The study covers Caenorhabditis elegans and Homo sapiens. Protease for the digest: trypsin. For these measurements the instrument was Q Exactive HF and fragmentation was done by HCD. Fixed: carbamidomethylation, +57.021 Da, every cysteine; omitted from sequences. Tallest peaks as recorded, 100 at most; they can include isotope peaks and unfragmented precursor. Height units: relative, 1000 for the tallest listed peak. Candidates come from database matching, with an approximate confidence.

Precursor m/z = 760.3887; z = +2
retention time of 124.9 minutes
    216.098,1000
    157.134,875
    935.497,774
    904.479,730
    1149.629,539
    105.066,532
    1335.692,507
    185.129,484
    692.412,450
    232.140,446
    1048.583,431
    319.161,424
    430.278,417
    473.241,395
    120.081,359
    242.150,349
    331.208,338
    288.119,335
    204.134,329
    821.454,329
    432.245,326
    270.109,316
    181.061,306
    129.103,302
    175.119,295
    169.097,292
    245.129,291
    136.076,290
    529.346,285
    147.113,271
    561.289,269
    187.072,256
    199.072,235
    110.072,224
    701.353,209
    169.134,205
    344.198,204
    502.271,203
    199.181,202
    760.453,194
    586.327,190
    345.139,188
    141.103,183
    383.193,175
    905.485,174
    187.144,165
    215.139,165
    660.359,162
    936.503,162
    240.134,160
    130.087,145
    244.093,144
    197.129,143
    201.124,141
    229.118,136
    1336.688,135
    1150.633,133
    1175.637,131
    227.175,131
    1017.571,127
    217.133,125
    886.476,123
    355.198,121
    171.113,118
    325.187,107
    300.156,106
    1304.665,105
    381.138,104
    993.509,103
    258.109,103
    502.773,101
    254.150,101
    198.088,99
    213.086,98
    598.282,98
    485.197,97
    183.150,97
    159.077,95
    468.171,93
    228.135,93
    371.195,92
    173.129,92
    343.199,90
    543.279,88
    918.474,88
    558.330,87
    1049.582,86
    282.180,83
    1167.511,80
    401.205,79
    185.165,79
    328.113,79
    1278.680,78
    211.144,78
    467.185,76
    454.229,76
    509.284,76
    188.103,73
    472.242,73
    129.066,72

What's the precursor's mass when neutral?
The m/z less the proton mass (1.00728), all multiplied by 2, is 1518.763 Da.

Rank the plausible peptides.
{"SQEGTLPFVELN[Deamidated]GK": "99%"}

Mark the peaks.
120.081 immonium F, 129.103 y1-H2O, 130.087 y1-NH3, 147.113 y1, 188.103 a2, 198.088 b2-H2O, 199.072 b2-NH3, 204.134 y2, 216.098 b2, 270.109 int. EGT-H2O, 288.119 int. EGT, 319.161 y3, 328.113 b3-NH3, 344.198 int. PFV, 345.139 b3, 401.205 int. EGTL, 432.245 y4, 473.241 int. PFVE, 485.197 b5-H2O, 509.284 y9²⁺, 543.279 y5-H2O, 561.289 y5, 586.327 int. PFVEL, 598.282 b6-H2O, 660.359 y6, 701.353 int. PFVELN[Deamidated], 886.476 y8-H2O, 904.479 y8, 905.485 y8 isotope, 1017.571 y9, 1175.637 y11, 1304.665 y12